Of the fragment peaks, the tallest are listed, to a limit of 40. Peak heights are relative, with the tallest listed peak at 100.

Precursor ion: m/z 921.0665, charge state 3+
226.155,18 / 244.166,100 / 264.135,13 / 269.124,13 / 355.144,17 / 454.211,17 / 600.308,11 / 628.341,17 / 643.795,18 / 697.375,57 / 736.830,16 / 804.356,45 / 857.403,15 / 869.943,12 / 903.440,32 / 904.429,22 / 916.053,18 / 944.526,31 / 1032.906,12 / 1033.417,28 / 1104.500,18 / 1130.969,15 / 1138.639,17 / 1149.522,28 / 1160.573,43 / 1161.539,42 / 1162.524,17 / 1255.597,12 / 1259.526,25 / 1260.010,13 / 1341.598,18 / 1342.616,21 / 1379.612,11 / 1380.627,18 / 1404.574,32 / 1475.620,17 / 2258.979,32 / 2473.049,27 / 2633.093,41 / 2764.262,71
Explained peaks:
mz,ion
244.166,y2
697.375,y6
2633.093,y23
2258.979,y20
1404.574,y12
1149.522,b10
2473.049,y22
1259.526,b22++
226.155,y2-H2O
643.795,b11++
355.144,int(C[+57.0215]PP)
454.211,int(PPC[+57.0215]V)
1475.620,y13
857.403,y7
1032.906,b18++
600.308,y5
What it could be:
1. KC[+57.0215]DVGFELAEHANEGSC[+57.0215]C[+57.0215]PPC[+57.0215]VPK [probable]
Modifications: carbamidomethylation on C2, carbamidomethylation on C17, carbamidomethylation on C18 and carbamidomethylation on C21; Molecular formula: C114H177N33O39S4; Monoisotopic mass: 2760.1764 Da; Precursor error: +0.4 ppm; Share of listed intensity explained: 45%; Source protein: Mucin 5.1, oligomeric mucus/gel-forming (muc5.1, X1WBL9); Protein positions: 5024-5047; Observed mass: 2760.178 Da; Order not fixed by the main ion series: D3-V4, G5-E10, N13-C17, P20-V22, P23-K24

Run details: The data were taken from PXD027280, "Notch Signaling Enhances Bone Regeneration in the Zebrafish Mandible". The sample material stems from Danio rerio. The sample: material: regenerating mandible tissue. The peptides result from digestion with trypsin. Acquired on Q Exactive HF. The peak lists were processed by MaxQuant, which moves fragments of known charge to their 1+ m/z.